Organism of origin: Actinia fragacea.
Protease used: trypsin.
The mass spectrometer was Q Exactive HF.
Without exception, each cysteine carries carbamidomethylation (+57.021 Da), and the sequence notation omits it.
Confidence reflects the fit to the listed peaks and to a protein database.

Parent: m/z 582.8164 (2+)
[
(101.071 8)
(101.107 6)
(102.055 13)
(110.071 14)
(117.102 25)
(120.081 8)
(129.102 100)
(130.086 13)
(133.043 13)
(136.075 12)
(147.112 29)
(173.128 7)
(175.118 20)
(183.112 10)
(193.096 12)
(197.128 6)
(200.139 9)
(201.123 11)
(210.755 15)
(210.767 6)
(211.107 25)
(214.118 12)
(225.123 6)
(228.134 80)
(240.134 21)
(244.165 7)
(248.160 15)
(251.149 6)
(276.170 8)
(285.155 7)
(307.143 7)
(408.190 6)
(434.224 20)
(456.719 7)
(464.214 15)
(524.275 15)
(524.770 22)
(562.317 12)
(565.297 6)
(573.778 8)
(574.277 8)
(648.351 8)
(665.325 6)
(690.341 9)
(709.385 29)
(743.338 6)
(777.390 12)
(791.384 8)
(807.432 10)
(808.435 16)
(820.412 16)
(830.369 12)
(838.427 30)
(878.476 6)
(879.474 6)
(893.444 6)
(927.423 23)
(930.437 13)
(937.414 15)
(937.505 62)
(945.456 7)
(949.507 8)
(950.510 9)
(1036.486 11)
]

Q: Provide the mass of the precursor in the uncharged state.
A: The neutral mass is 1163.618 Da, from (m/z − 1.00728) × 2.

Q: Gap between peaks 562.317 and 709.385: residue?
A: Here the gap is 147.068, a match for phenylalanine (F) with its residue mass of 147.068.

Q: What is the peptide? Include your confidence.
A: VQVEFKGETK (99%)

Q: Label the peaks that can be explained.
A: y1-H2O = 129.102 | b2 = 228.134 | y8 = 937.505 | y7 = 838.427 | y1 = 147.112 | y6 = 709.385 | b2-NH3 = 211.107 | y9-NH3^2+ = 524.770 | y4 = 434.224 | y7-H2O = 820.412 | y2 = 248.160 | y9-H2O^2+ = 524.275 | y1-NH3 = 130.086 | imm E = 102.055 | y5 = 562.317 | a2 = 200.139 | imm F = 120.081 | imm Q = 101.071 | imm K = 101.107

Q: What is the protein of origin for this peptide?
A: Heat shock cognate 70 kDa protein-like (LOC116288652, A0A6P8H4Q9, Actinia tenebrosa), residues 103 to 112.

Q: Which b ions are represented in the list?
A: b2.

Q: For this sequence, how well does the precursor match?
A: Using the theoretical m/z of 582.8166, one obtains an error of -0.3 ppm.